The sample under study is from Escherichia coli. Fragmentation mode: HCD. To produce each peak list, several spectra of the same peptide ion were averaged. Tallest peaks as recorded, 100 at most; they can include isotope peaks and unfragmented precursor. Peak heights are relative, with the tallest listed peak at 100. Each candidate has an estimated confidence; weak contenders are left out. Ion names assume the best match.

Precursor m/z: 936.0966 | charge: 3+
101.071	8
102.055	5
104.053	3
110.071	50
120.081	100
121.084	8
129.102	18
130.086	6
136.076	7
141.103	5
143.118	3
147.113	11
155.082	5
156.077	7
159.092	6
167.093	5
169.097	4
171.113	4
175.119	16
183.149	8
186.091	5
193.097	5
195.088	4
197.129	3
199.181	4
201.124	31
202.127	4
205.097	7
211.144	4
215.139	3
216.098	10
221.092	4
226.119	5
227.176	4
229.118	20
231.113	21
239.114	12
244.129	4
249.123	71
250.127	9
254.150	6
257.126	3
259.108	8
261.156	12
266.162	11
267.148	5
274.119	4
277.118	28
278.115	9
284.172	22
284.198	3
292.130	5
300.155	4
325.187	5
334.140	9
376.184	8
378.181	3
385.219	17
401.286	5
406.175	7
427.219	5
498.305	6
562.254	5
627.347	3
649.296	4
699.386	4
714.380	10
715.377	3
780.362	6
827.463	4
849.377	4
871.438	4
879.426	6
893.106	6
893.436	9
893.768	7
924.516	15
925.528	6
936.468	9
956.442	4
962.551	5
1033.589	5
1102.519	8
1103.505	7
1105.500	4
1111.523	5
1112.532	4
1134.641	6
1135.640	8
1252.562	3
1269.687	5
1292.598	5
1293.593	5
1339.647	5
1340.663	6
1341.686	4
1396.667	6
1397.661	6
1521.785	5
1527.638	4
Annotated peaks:
ion	m/z
y1	147.11
y2	284.17
y3	385.22
y4	498.31
y5	627.35
y6	714.38
y7	827.46
y8	924.52
b2	277.12
y1-H2O	129.10
y1-NH3	130.09
y2-H2O	266.16
y2-NH3	267.15
b2-H2O	259.11
b3-H2O	406.18
a1	102.06
a2	249.12
PL-CO internal	183.15
IT-H2O internal	197.13
LS internal	201.12
FG internal	205.10
PL internal	211.14
IT internal	215.14
SQ internal	216.10
TH internal	239.11
FGS-H2O internal	274.12
FGS internal	292.13
NPL internal	325.19
PLSE internal	427.22
imm Q	101.07
imm M	104.05
imm H	110.07
imm F	120.08
imm F isotope	121.08
LS internal isotope	202.13
a2 isotope	250.13
y6 isotope	715.38
y8 isotope	925.53
Top candidate: EFFGSSQLSQFMDQNNPLSEITHK and a sodium ion in place of a proton (+21.982 Da), position not fixed by the fragments (prob. 90%)
From protein: DNA-directed RNA polymerase subunit beta (rpoB, P0A8V2); Protein's organism: Escherichia coli